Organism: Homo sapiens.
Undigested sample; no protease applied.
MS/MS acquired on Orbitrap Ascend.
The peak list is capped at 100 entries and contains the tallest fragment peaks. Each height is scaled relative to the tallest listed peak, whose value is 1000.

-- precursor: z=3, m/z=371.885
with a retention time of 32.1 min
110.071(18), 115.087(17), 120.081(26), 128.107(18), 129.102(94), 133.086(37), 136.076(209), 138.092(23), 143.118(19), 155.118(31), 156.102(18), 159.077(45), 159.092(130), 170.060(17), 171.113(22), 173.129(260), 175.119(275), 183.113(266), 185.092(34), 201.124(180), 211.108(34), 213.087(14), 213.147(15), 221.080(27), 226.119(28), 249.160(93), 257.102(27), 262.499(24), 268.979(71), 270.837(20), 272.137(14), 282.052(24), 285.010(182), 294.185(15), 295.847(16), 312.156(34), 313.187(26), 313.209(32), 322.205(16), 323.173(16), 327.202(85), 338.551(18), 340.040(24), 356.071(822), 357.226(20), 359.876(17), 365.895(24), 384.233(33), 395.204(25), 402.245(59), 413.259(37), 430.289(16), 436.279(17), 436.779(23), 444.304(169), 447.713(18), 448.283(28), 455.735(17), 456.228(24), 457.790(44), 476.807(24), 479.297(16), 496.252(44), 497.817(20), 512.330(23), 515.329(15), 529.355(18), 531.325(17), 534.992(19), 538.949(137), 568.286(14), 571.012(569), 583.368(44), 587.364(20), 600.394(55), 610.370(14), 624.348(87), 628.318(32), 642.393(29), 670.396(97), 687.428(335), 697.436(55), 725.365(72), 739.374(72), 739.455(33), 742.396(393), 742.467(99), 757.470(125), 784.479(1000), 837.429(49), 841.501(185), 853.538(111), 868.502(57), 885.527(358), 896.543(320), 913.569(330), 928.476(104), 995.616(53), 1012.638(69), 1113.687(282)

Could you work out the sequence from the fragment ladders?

The precursor ion (m/z 371.885, charge 3+) has a neutral mass of 1112.633 Da.

y series, reading in from the C-terminus, initial value water plus a proton (19.018):
y1 175.119: +156.101 = R
y3 430.289: +255.170 = perhaps R + V (order unknown)
y4 529.355: +99.066 = V
y5 600.394: +71.039 = A
y6 687.428: +87.034 = S
y7 784.479: +97.051 = P
y8 885.527: +101.048 = T
Delta (MH+ - last y): 228.11 = perhaps D + L/I, or E + V (order unknown)

The steps fix <228.11>TPSAV<255.170>R, where a mass stands for residues that they leave open.

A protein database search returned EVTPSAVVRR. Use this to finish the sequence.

228.11 Da is EV, whose residues add up to 228.111.
255.170 Da is VR, whose residues add up to 255.170.
Peptide mass: 1112.630 Da (calculated).

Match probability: 99%
Peak annotations: y7 (784.479), y8 (885.527), y6 (687.428), y1 (175.119), a2 (201.124), y6-NH3 (670.396), y8-NH3 (868.502), y5 (600.394), y5-NH3 (583.368), y3-NH3 (413.259), b2-H2O (211.108), b3-H2O (312.156), y7-NH3 2+ (384.233), y2-H2O (313.209), y4-NH3 (512.330), y4 (529.355), y8 3+ (295.847), y3 (430.289), int PSAVVR (610.370)